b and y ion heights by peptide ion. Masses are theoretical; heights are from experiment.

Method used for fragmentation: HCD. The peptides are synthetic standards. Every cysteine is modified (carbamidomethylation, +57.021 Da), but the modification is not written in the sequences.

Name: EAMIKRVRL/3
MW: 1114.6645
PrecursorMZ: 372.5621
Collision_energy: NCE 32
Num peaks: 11
132.102 4 y1+
201.087 2 b2+
272.190 5 y4++
288.203 1 y2+
336.237 100 y5++
387.271 7 y3+
392.779 84 y6++
458.300 80 y7++
492.792 4 b8++
493.818 26 y8++
671.468 2 y5+

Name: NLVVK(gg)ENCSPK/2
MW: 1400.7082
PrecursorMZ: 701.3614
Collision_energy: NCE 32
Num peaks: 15
147.113 6 y1+
228.134 53 b2+
244.166 14 y2+
327.203 45 b3+
331.198 10 y3+
488.729 12 y7++
491.228 8 y4+
538.264 17 y8++
587.798 14 y9++
605.271 17 y5+
644.340 8 y10++
734.314 43 y6+
976.452 67 y7+
1075.520 100 y8+
1174.589 53 y9+

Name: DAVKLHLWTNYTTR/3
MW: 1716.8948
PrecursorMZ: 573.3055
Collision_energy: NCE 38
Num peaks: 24
175.119 38 y1+
187.071 62 b2+
276.167 18 y2+
286.140 14 b3+
332.692 22 b6++
377.214 38 y3+
389.235 7 b7++
414.235 5 b4+
482.274 3 b8++
527.319 22 b5+
532.798 1 b9++
540.278 42 y4+
596.299 18 y9++
652.841 3 y10++
654.321 61 y5+
664.378 46 b6+
716.888 7 y11++
755.368 100 y6+
766.423 3 y12++
777.462 19 b7+
941.448 72 y7+
1054.532 27 y8+
1191.591 8 y9+
1304.675 3 y10+

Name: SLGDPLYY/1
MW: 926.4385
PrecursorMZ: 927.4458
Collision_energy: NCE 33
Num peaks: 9
182.081 11 y1+
201.123 58 b2+
258.145 15 b3+
345.145 100 y2+
373.172 69 b4+
470.225 29 b5+
555.281 49 y4+
583.309 57 b6+
746.372 18 b7+

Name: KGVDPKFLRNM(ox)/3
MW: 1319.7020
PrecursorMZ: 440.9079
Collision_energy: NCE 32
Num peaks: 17
166.053 3 y1+
186.124 2 b2+
280.096 2 y2+
285.192 8 b3+
313.187 1 b6++
400.219 88 b4+
412.726 19 y6++
436.197 8 y3+
461.252 60 y7++
497.272 1 b5+
518.766 1 y8++
549.281 26 y4+
596.811 5 y10++
625.367 3 b6+
696.350 100 y5+
824.445 24 y6+
921.497 2 y7+

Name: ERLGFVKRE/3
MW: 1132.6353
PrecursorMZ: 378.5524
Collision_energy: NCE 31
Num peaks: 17
216.632 3 y3++
266.166 13 y4++
286.151 8 b2+
304.162 15 y2+
339.700 5 y5++
368.211 6 y6++
399.235 3 b3+
424.753 7 y7++
432.257 100 y3+
456.257 55 b4+
493.798 2 b8++
502.804 9 y8++
531.325 43 y4+
603.325 60 b5+
678.393 5 y5+
702.393 3 b6+
735.415 3 y6+

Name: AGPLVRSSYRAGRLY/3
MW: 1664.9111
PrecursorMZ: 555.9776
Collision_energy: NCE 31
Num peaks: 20
129.066 29 b2+
182.081 52 y1+
226.119 33 b3+
295.165 14 y2+
339.203 10 b4+
368.217 5 y6++
438.271 14 b5+
449.748 14 y7++
508.288 100 y4+
536.780 48 y9++
544.304 71 b10++
579.325 62 y5+
579.823 5 b11++
594.372 5 b6+
614.831 14 y10++
664.365 10 y11++
720.907 24 y12++
735.426 10 y6+
768.436 10 b8+
797.944 5 y14++

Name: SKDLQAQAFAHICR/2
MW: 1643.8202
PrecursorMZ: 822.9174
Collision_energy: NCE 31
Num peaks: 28
175.119 15 y1+
216.134 21 b2+
331.161 36 b3+
335.150 26 y2+
444.245 18 b4+
448.234 20 y3+
537.269 8 y9++
572.304 14 b5+
585.293 34 y4+
601.298 3 y10++
643.341 16 b6+
656.330 37 y5+
657.840 16 y11++
715.354 15 y12++
771.400 9 b7+
779.401 6 y13++
803.398 45 y6+
842.437 8 b8+
874.435 57 y7+
1002.494 65 y8+
1060.542 8 b10+
1073.531 100 y9+
1197.601 8 b11+
1201.589 48 y10+
1310.685 6 b12+
1314.674 17 y11+
1429.700 22 y12+
1470.716 3 b13+

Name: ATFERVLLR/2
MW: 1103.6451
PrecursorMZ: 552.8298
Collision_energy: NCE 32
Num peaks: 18
173.092 22 b2+
175.119 100 y1+
288.203 11 y2+
303.156 2 b5++
328.732 46 y5++
352.690 2 b6++
393.253 4 y6++
401.287 12 y3+
409.232 1 b7++
449.203 2 b4+
466.787 10 y7++
500.355 22 y4+
517.311 8 y8++
605.304 11 b5+
704.373 7 b6+
817.457 20 b7+
930.541 34 b8+
932.568 1 y7+

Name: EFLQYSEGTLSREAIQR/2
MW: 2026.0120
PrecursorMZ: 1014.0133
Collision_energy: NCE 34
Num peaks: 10
175.119 100 y1+
277.118 88 b2+
303.178 12 y2+
390.202 25 b3+
487.299 38 y4+
565.817 75 y10++
616.341 12 y5+
875.958 12 y15++
949.492 50 y16++
1852.908 12 b16+

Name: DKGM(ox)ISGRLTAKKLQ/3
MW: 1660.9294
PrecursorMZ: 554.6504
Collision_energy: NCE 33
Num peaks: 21
147.076 100 y1+
244.129 33 b2+
260.160 29 y2+
301.151 6 b3+
388.255 10 y3+
431.216 4 b8++
448.186 5 b4+
487.758 1 b9++
507.825 5 y9++
538.282 2 b10++
551.341 29 y10++
561.270 3 b5+
573.800 2 b11++
587.388 3 y5+
607.883 22 y11++
637.848 7 b12++
681.400 12 y12++
688.435 2 y6+
701.895 15 b13++
709.911 79 y13++
758.437 9 b14++

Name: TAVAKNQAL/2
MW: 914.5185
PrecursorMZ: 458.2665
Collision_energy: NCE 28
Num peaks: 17
132.102 18 y1+
173.092 100 b2+
203.139 10 y2+
272.160 17 b3+
331.198 2 y3+
343.198 7 b4+
357.201 5 b7++
372.224 14 y7++
392.719 4 b8++
445.241 7 y4+
573.336 26 y5+
585.336 2 b6+
644.373 88 y6+
713.394 12 b7+
743.441 88 y7+
784.431 7 b8+
814.478 8 y8+

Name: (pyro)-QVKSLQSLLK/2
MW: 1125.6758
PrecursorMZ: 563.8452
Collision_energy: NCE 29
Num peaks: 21
147.113 73 y1+
211.108 3 b2+
260.197 48 y2+
334.192 3 b6++
339.203 16 b3+
373.281 9 y3+
377.708 5 b7++
426.235 30 b4+
434.250 1 b8++
458.795 62 y8++
460.313 37 y4+
508.329 3 y9++
539.319 20 b5+
588.372 37 y5+
667.377 12 b6+
701.456 43 y6+
754.409 16 b7+
788.488 100 y7+
867.493 20 b8+
916.583 7 y8+
980.578 15 b9+